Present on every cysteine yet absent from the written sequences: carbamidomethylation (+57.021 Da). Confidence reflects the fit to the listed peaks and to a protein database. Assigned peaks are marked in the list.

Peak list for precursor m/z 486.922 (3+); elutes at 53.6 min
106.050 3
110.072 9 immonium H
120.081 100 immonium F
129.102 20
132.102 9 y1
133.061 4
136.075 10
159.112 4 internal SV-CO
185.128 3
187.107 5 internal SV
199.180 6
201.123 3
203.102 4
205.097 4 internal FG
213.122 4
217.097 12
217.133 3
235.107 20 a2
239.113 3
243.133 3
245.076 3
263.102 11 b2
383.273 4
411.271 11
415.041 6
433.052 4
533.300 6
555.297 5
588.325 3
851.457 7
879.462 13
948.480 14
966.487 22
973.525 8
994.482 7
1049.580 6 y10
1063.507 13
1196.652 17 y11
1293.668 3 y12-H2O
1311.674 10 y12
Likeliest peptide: FDFGNLRPGHSVL (confidence 90%)
Mods: none
Formula: C67H99N19O18
Theoretical neutral mass: 1457.7415 Da
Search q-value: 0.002
Protein: Synaptic vesicle membrane protein VAT-1 homolog (Vat1, Q62465)
Location: 194-206
Protein's organism: Mus musculus
Measured neutral mass: 1457.744 Da

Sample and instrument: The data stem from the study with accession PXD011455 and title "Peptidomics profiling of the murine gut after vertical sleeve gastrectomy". The sample was sourced from Mus musculus. Recorded for this sample: extract: 80% acetonitrile supernatant, HLB solid phase extraction, reduced and alkylated peptides. Keep in mind that nobody digested this sample with a protease before measuring it. The measurements were made on Q Exactive.